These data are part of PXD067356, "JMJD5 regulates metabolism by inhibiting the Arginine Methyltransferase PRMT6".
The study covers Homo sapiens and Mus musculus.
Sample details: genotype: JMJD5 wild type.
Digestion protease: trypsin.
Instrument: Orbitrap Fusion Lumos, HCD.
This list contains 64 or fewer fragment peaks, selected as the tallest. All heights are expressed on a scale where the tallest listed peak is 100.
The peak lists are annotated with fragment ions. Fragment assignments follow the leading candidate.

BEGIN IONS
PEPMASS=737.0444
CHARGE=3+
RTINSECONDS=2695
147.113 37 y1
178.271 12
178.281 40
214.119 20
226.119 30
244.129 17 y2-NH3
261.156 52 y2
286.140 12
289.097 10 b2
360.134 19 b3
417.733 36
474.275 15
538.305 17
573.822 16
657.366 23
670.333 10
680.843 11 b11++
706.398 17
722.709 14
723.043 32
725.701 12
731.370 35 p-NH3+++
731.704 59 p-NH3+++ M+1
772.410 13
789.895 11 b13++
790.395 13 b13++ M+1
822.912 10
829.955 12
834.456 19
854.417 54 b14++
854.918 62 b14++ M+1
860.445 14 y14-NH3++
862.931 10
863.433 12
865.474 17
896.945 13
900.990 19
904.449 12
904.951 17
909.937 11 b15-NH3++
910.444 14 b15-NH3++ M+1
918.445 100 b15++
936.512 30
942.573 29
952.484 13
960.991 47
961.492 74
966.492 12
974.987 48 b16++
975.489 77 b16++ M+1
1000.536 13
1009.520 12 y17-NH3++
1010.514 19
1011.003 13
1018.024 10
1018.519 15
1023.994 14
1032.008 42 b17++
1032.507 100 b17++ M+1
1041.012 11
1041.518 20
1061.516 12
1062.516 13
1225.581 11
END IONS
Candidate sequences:
1. (+43.01)-MNALFEGRRIEFAEQINK 85%
Mods: carbamylation on the N-terminus | Elemental formula: C96H153N29O29S | Calculated monoisotopic mass: 2208.1110 Da | Precursor mass error: +0.2 ppm | Share of listed intensity explained: 50% | Bond coverage: 8 of 17 | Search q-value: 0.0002 | Stretches of unproven order: M1-N2, L4-E11, F12-A13